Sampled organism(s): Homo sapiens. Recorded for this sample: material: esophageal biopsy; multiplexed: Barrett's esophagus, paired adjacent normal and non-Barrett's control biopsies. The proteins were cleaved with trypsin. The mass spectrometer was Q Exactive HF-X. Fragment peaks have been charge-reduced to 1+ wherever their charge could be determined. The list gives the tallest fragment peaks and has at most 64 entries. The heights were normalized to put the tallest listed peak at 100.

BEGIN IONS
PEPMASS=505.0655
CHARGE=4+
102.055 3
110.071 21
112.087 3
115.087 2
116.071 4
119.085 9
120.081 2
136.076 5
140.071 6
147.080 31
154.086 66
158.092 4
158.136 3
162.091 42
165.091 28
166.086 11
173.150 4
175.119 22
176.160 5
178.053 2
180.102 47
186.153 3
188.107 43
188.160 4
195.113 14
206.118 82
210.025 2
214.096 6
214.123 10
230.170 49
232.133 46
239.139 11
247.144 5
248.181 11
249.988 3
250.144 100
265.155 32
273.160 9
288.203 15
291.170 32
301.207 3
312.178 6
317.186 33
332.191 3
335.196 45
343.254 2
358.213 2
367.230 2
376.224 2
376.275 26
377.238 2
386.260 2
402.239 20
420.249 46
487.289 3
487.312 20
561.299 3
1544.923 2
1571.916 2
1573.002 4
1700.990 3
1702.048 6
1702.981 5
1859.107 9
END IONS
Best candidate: (tmt)-AAGK(tmt)LK(tmt)AEGSEIR (prob. 0.90)
Mods: a TMT 6/10/11-plex tag on the N-terminus, a TMT 6/10/11-plex tag on K4 and a TMT 6/10/11-plex tag on K6
Elemental formula: C80[13C]12H160N21[15N]3O25
Matched intensity: 10%
From protein: Protein disulfide-isomerase (P4HB, P07237)
Species: Homo sapiens
Precursor neutral mass: 2016.233 Da
Residues whose order the peaks leave open: A2-E8, G9-E11
Matched peaks:
m/z 102.055: immonium E
m/z 112.087: immonium R-NH3
m/z 158.092: y1-NH3
m/z 175.119: y1
m/z 230.170: whole tag
m/z 288.203: y2
m/z 301.207: b1
m/z 561.299: y5